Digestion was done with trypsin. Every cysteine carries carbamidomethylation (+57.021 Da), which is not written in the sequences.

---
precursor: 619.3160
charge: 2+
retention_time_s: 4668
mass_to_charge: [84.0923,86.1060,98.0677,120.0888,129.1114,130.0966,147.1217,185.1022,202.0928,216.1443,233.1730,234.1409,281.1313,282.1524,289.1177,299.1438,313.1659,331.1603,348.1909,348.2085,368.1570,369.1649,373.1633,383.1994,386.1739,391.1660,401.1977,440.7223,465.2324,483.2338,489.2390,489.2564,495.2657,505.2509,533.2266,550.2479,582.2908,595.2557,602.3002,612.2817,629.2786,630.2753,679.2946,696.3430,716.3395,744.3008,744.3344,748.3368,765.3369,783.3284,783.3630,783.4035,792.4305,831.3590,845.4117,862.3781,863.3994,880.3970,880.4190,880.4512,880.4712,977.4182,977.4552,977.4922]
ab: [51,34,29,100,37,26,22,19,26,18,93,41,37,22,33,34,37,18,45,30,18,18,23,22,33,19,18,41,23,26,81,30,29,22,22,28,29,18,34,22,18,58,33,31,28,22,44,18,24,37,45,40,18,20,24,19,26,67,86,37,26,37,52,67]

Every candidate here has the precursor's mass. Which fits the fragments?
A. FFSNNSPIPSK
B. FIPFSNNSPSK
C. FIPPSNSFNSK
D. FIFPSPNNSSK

It's C: FIPPSNSFNSK. b and y ions that find a matching peak: 1 for A, 4 for B, 9 for C and 3 for D.

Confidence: very high, 99%
Identified fragments:
234.1409 y2
348.1909 y3
495.2657 y4
582.2908 y5
696.3430 y6
783.3630 y7
880.4190 y8
977.4552 y9
489.2390 y9^2
331.1603 y3-17
679.2946 y6-17
863.3994 y8-17
289.1177 internal SNS